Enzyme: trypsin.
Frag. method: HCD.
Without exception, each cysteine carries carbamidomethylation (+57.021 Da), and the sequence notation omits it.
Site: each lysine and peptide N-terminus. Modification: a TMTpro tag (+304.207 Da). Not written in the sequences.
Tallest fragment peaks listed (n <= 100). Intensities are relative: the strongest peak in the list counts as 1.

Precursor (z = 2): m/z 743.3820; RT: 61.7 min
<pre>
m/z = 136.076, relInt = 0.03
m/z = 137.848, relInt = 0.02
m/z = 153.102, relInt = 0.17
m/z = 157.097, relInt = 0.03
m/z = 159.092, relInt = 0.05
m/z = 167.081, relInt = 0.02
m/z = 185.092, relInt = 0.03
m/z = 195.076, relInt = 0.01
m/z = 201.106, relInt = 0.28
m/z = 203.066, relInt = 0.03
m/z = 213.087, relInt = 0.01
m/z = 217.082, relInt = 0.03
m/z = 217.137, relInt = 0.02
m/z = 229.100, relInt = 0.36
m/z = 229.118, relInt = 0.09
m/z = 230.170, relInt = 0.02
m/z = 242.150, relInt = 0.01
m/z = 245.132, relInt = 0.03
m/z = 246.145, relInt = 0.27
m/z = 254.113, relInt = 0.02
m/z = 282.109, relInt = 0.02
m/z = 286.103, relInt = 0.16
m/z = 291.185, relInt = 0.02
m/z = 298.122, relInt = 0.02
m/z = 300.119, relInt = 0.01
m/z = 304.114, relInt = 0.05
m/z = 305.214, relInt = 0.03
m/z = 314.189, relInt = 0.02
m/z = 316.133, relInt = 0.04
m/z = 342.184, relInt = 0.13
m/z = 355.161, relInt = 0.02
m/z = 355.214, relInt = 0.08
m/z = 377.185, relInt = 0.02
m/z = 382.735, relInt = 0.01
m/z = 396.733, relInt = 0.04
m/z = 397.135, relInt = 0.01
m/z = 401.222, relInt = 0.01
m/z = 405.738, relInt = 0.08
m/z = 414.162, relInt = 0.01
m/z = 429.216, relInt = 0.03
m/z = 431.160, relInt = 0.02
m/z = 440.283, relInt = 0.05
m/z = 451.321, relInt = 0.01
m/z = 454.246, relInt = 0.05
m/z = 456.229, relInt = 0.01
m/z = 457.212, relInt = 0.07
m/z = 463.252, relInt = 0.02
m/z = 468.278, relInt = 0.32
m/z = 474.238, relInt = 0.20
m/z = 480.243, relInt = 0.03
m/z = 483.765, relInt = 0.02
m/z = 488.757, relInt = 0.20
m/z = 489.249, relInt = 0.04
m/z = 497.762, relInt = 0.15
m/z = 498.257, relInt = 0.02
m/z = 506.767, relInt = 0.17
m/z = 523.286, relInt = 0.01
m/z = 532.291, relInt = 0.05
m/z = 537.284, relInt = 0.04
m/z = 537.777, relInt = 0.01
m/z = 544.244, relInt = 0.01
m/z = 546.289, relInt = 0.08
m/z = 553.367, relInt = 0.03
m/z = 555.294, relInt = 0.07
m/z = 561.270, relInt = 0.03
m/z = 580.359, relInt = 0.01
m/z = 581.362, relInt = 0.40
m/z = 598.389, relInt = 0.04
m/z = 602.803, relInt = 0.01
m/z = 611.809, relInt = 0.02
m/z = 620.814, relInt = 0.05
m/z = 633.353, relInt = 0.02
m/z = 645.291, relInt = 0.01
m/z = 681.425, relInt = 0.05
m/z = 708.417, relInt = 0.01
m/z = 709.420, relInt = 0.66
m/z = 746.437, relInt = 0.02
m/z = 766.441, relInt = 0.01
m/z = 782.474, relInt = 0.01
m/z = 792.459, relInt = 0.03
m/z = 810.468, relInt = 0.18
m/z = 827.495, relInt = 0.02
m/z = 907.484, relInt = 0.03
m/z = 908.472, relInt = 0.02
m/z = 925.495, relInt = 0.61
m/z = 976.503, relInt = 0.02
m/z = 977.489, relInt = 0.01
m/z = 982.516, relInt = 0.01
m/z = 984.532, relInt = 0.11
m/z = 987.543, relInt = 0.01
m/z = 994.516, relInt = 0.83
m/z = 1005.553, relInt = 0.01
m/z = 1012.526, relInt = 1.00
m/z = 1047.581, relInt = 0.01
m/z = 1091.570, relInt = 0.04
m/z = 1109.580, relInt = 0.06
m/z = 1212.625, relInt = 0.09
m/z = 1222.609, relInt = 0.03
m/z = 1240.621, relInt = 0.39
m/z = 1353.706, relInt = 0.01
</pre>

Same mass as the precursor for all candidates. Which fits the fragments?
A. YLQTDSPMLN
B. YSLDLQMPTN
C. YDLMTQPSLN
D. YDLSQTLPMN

Final answer: A, YLQTDSPMLN. Matches (b and y ions) = 13 for A, 2 for B, 4 for C and 4 for D.

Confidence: 0.99
Peaks accounted for: {"246.145": "y(2)", "377.185": "y(3)", "474.238": "y(4)", "561.270": "y(5)", "468.278": "b(1)", "581.362": "b(2)", "709.420": "b(3)", "810.468": "b(4)", "925.495": "b(5)", "1012.526": "b(6)", "1109.580": "b(7)", "1240.621": "b(8)", "1353.706": "b(9)", "229.118": "y(2)-NH3", "456.229": "y(4)-H2O", "457.212": "y(4)-NH3", "544.244": "y(5)-NH3", "792.459": "b(4)-H2O", "907.484": "b(5)-H2O", "908.472": "b(5)-NH3", "994.516": "b(6)-H2O", "1091.570": "b(7)-H2O", "1222.609": "b(8)-H2O", "440.283": "a(1)", "553.367": "a(2)", "681.425": "a(3)", "782.474": "a(4)", "984.532": "a(6)", "1212.625": "a(8)", "157.097": "SP-CO internal", "167.081": "SP-H2O internal", "185.092": "SP internal", "201.106": "PM-CO internal", "203.066": "DS internal", "217.082": "TD internal", "217.137": "ML-CO internal", "229.100": "PM internal", "242.150": "LQ internal", "245.132": "ML internal", "282.109": "DSP-H2O internal", "286.103": "TDS-H2O internal", "298.122": "SPM-H2O internal", "300.119": "DSP internal", "304.114": "TDS internal", "316.133": "SPM internal", "342.184": "PML internal", "429.216": "SPML internal", "431.160": "DSPM internal", "136.076": "Imm-Y", "305.214": "cleaved tag"}